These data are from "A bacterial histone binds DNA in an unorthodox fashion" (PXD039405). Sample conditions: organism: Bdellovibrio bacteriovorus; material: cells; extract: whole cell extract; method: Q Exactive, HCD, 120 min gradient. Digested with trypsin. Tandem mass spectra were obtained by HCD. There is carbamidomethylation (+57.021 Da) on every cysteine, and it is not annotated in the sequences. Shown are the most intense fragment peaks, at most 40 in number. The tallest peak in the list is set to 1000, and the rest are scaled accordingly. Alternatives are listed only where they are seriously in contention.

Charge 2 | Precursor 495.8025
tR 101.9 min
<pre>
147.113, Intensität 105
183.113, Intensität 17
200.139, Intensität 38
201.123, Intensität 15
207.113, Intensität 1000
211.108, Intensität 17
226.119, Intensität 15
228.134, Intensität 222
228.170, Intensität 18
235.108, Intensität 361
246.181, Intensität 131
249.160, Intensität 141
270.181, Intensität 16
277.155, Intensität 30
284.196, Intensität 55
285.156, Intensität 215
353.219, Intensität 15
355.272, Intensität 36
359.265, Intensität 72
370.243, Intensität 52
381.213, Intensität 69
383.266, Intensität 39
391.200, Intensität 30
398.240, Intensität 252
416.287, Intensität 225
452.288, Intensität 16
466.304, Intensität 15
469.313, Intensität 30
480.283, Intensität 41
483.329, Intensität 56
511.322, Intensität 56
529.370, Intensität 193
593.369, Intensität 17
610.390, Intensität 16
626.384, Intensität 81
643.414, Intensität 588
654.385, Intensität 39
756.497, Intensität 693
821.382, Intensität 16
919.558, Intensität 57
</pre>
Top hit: AYINLGLVK
Probability: 0.99
Molecular formula: C47H79N11O12
Calculated mass: 989.5910 Da
Mass error: -0.5 ppm
Matched intensity: 90%
Cleavages seen: 8 of 8
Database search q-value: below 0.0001
Source protein: Uncharacterized protein (B9G79_00560, A0A1Z3N3X2)
Residues: 133-141
Organism: Bdellovibrio bacteriovorus
Ions assigned:
<pre>
147.113, Intensität 105 [y1]
183.113, Intensität 17 [unknown]
200.139, Intensität 38 [IN-CO internal]
201.123, Intensität 15 [unknown]
207.113, Intensität 1000 [a2]
211.108, Intensität 17 [unknown]
226.119, Intensität 15 [unknown]
228.134, Intensität 222 [IN internal]
228.170, Intensität 18 [y2-H2O]
235.108, Intensität 361 [b2]
246.181, Intensität 131 [y2]
249.160, Intensität 141 [YI-CO internal]
270.181, Intensität 16 [GLV internal]
277.155, Intensität 30 [YI internal]
284.196, Intensität 55 [LGL internal]
285.156, Intensität 215 [NLG internal]
353.219, Intensität 15 [unknown]
355.272, Intensität 36 [unknown]
359.265, Intensität 72 [y3]
370.243, Intensität 52 [y7-NH3(2+)]
381.213, Intensität 69 [unknown]
383.266, Intensität 39 [LGLV internal]
391.200, Intensität 30 [YIN internal]
398.240, Intensität 252 [INLG internal]
416.287, Intensität 225 [y4]
452.288, Intensität 16 [unknown]
466.304, Intensität 15 [unknown]
469.313, Intensität 30 [unknown]
480.283, Intensität 41 [unknown]
483.329, Intensität 56 [unknown]
511.322, Intensität 56 [unknown]
529.370, Intensität 193 [y5]
593.369, Intensität 17 [unknown]
610.390, Intensität 16 [unknown]
626.384, Intensität 81 [y6-NH3]
643.414, Intensität 588 [y6]
654.385, Intensität 39 [unknown]
756.497, Intensität 693 [y7]
821.382, Intensität 16 [unknown]
919.558, Intensität 57 [y8]
</pre>